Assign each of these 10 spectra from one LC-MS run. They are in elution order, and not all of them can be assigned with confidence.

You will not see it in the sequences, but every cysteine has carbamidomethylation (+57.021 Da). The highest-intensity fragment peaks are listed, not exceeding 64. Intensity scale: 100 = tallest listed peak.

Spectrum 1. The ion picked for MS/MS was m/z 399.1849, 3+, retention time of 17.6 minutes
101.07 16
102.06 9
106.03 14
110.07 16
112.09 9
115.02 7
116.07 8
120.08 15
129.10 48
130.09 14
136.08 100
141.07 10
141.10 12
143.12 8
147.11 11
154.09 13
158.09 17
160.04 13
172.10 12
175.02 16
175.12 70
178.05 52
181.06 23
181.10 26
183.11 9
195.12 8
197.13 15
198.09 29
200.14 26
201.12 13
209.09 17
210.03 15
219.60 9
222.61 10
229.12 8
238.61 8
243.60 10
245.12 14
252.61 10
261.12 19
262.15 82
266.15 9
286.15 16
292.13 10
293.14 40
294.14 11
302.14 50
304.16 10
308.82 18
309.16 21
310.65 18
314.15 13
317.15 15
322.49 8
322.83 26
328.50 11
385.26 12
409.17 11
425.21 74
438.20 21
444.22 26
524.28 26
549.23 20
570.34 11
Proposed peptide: not identified

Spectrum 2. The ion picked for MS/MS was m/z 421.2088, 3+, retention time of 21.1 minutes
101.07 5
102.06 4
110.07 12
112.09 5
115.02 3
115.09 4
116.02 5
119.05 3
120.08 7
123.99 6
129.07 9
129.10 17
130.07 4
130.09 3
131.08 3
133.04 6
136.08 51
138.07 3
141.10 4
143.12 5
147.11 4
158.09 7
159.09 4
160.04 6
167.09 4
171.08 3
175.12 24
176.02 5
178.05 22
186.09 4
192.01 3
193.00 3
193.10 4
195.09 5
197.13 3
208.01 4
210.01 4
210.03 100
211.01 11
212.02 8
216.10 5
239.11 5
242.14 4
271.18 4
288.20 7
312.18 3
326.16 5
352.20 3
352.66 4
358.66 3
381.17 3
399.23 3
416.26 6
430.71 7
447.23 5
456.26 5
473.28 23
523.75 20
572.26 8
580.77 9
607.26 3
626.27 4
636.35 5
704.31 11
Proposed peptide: LTHGGCYGQIR - 0.95
Mass error: +1.0 ppm
Stretches of unproven order: L1-H3, G4-C6
Interpreted peaks: 175.12 (y1) | 288.20 (y2) | 416.26 (y3) | 473.28 (y4) | 636.35 (y5) | 352.20 (b3) | 626.27 (b6) | 158.09 (y1-NH3) | 271.18 (y2-NH3) | 399.23 (y3-NH3) | 456.26 (y4-NH3) | 197.13 (b2-H2O) | 101.07 (imm(Q)) | 110.07 (imm(H)) | 112.09 (imm(R-NH3)) | 133.04 (imm(C(cam))) | 136.08 (imm(Y))

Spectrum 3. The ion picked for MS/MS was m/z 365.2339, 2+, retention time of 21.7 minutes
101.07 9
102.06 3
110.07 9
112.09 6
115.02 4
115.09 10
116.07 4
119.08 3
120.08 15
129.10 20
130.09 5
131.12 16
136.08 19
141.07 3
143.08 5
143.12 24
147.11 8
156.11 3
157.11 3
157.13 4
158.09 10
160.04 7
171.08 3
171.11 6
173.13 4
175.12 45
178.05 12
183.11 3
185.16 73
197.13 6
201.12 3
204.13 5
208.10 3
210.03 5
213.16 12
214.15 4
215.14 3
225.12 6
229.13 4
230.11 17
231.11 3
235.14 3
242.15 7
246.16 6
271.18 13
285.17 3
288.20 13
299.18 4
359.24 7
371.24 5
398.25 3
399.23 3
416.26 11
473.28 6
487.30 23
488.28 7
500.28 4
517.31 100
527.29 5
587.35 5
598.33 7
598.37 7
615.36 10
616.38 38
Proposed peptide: LVTGALR - 0.98
Mass error: -1.7 ppm
Stretches of unproven order: none
Interpreted peaks: 175.12 (y1) | 288.20 (y2) | 359.24 (y3) | 416.26 (y4) | 517.31 (y5) | 616.38 (y6) | 213.16 (b2) | 157.11 (y1-H2O) | 158.09 (y1-NH3) | 271.18 (y2-NH3) | 398.25 (y4-H2O) | 399.23 (y4-NH3) | 500.28 (y5-NH3) | 598.37 (y6-H2O) | 185.16 (a2) | 173.13 (internal VT-CO) | 183.11 (internal VT-H2O) | 201.12 (internal VT) | 230.11 (internal TGA) | 242.15 (internal GAL) | 112.09 (imm(R-NH3))

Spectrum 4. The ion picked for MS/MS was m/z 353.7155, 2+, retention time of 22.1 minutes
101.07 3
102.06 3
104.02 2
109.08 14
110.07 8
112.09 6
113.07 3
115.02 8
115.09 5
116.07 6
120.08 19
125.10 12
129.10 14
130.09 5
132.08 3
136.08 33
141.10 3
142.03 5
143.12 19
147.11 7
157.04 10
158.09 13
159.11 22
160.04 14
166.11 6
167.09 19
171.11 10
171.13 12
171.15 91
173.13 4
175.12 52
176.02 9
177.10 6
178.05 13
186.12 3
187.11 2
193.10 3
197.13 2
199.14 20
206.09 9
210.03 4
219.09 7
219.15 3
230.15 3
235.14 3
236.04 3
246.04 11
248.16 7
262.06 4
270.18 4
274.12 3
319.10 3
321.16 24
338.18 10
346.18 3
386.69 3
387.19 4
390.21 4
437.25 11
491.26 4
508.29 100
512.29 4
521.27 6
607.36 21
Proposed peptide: no reliable match

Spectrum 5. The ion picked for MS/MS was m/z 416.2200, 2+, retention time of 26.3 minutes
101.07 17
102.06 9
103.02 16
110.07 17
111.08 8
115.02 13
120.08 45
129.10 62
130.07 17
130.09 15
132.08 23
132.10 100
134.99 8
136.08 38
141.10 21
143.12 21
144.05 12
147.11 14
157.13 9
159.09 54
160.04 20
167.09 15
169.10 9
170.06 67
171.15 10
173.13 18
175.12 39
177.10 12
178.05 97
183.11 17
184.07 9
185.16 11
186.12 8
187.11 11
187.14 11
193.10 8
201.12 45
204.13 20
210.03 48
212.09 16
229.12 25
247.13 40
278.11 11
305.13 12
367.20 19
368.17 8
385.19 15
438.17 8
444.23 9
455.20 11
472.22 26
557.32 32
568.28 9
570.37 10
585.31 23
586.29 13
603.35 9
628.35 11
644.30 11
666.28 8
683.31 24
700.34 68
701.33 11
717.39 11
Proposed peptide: none found

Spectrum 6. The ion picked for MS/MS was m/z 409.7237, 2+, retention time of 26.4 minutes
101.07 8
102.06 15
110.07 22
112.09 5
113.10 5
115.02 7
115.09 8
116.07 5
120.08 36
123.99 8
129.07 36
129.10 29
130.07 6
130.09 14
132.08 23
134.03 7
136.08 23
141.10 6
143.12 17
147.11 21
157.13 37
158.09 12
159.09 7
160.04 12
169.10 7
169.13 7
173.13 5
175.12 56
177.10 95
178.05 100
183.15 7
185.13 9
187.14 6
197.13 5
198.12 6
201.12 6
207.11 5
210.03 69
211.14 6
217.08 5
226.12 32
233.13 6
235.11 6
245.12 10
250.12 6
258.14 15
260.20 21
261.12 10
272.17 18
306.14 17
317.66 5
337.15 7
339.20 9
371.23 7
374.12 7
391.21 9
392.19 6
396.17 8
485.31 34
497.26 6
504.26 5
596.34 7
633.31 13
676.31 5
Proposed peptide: none found

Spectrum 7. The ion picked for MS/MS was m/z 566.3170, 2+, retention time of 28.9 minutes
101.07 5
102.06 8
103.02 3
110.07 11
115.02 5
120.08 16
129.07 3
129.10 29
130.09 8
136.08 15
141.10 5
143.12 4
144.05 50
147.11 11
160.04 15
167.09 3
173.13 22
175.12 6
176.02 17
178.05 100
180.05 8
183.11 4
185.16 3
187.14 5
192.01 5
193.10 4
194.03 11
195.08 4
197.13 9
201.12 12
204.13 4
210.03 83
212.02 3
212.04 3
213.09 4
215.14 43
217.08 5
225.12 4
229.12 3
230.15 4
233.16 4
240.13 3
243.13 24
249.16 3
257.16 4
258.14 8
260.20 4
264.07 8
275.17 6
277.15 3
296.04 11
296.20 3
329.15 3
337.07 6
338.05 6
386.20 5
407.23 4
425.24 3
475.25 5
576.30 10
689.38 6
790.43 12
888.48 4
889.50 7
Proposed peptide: none found

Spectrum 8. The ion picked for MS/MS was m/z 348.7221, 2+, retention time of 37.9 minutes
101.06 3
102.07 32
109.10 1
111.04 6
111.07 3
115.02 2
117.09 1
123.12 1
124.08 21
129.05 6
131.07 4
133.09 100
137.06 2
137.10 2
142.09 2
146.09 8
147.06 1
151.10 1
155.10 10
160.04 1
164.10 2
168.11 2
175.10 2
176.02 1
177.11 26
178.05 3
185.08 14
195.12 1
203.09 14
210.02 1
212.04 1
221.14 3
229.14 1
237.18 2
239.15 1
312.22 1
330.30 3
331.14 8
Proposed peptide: not identified

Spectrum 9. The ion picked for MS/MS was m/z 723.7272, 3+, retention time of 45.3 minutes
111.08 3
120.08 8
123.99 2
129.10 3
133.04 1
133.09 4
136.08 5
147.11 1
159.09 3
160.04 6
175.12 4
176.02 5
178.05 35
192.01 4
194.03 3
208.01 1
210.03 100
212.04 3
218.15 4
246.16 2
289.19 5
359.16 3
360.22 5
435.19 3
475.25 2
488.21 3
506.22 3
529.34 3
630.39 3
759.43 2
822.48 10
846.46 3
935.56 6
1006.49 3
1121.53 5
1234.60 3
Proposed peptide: LGRPDLAVLIDCSETGLLAR - 0.99
Mass error: -1.2 ppm
Stretches of unproven order: L1-V8, G16-L18
Interpreted peaks: 175.12 (y1) | 246.16 (y2) | 529.34 (y5) | 630.39 (y6) | 759.43 (y7) | 846.46 (y8) | 1006.49 (y9) | 1121.53 (y10) | 1234.60 (y11) | 822.48 (b8) | 935.56 (b9) | 133.04 (imm(C(cam)))

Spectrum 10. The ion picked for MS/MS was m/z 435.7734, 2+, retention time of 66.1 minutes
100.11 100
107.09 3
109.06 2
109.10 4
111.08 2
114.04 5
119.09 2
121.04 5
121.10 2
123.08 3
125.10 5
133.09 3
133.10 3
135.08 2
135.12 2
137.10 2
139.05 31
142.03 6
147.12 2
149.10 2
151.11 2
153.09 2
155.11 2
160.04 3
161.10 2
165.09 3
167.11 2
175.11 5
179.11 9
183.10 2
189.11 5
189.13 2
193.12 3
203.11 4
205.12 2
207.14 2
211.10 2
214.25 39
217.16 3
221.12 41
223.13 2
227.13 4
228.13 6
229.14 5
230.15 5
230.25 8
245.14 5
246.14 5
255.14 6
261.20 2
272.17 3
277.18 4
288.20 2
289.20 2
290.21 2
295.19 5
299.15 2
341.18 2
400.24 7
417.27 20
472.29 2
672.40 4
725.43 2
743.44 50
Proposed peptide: unknown

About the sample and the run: Source species: Macrostomum lignano. The sample: strain: DV1; material: adhesive footprints. Proteins were digested with trypsin. These are HCD spectra acquired on Q Exactive.